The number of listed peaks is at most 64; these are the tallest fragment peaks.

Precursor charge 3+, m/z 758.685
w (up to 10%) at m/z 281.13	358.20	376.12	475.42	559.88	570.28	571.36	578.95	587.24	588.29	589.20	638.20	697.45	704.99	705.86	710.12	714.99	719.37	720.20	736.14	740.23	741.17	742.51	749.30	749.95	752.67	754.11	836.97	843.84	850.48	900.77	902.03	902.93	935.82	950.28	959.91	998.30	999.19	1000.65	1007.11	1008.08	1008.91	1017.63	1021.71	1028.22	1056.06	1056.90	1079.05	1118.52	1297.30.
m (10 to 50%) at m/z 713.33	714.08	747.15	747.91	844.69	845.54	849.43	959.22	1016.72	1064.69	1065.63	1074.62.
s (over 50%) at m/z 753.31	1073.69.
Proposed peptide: KNDNDYSYRPGDIFNVNDK (99%)
Chemical formula: C98H144N28O35
Share of listed intensity explained: 48%
Bonds covered: 8 of 18
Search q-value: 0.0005
From protein: Listeria/Bacterioides repeat-containing protein (SAMN02745229_03511, A0A1M6DFM6)
Protein positions: 706-724
Precursor neutral mass: 2273.033 Da
Stretches of unproven order: Y6-R9, P10-D12, I13-N17, D18-K19
Ions assigned: b9^2 at 578.95 | b5 at 587.24 | b5+i at 588.29 | b12^2 at 713.33 | y14^2 at 844.69 | y7 at 849.43 | y7+i at 850.48 | y15^2 at 902.03 | b16^2 or y16-18^2 at 950.28 | y16^2 at 959.22 | b17^2 at 1007.11 | y17^2 at 1016.72 | b18^2 or y18-18^2 at 1064.69 | y18^2 at 1073.69 | y10 at 1118.52

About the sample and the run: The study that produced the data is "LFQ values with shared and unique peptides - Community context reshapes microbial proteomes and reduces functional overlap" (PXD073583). Sample conditions: medium: YCFA medium. Digestion enzyme: trypsin. The data were collected using CID fragmentation. Low-resolution MS/MS; allow 0.5 m/z on fragment masses.